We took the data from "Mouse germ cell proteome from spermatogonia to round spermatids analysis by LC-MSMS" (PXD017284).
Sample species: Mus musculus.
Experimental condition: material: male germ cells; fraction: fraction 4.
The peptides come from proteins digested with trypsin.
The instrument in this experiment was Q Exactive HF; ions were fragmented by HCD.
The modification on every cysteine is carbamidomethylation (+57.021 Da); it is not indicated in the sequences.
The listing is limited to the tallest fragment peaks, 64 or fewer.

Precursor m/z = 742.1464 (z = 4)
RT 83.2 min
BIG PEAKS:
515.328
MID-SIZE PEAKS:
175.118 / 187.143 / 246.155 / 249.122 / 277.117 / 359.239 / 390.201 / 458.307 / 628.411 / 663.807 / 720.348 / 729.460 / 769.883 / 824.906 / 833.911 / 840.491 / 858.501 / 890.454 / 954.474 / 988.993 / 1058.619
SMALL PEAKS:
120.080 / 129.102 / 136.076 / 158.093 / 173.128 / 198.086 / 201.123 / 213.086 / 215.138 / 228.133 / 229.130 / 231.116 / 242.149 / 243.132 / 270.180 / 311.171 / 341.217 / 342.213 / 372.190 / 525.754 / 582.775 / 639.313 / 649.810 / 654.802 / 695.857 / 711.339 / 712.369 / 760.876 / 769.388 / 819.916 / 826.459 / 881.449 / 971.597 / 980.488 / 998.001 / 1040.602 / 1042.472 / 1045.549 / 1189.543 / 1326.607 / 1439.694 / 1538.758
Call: EFLLTGHEDFHLVQIQSLETLGVLAR, confident
Modified residues: none
Precursor mass error: -4.9 ppm
Matched intensity: 87%
Backbone bonds with an ion: 19 of 25
Protein match: Importin-4 (Ipo4, Q8VI75)
Taxon: Mus musculus
Measured neutral mass: 2964.556 Da
Order taken from the database: E1-F2, L4-D9
Assigned peaks: {"120.080": "immonium F", "158.093": "y1-NH3", "173.128": "int. SL-CO", "175.118": "y1", "187.143": "int. LT-CO", "201.123": "int. SL", "215.138": "int. LT", "228.133": "int. VQ", "229.130": "y2-NH3", "242.149": "int. QI", "243.132": "int. LE", "246.155": "y2", "249.122": "a2", "270.180": "int. LGV", "277.117": "b2", "341.217": "int. LVQ", "342.213": "y3-NH3", "359.239": "y3", "372.190": "b3-H2O", "390.201": "b3", "458.307": "y4", "515.328": "y5", "628.411": "y6", "654.802": "b11-H2O^2+", "663.807": "b11^2+", "711.339": "b12-H2O^2+", "720.348": "b12^2+", "729.460": "y7", "760.876": "b13-H2O^2+", "769.883": "b13^2+", "824.906": "b14-H2O^2+", "833.911": "b14^2+", "840.491": "y8-H2O", "858.501": "y8", "881.449": "b15-H2O^2+", "890.454": "b15^2+", "988.993": "b17-H2O^2+", "998.001": "b17^2+", "1040.602": "y10-H2O", "1042.472": "b9", "1058.619": "y10", "1189.543": "b10", "1326.607": "b11", "1439.694": "b12", "1538.758": "b13"}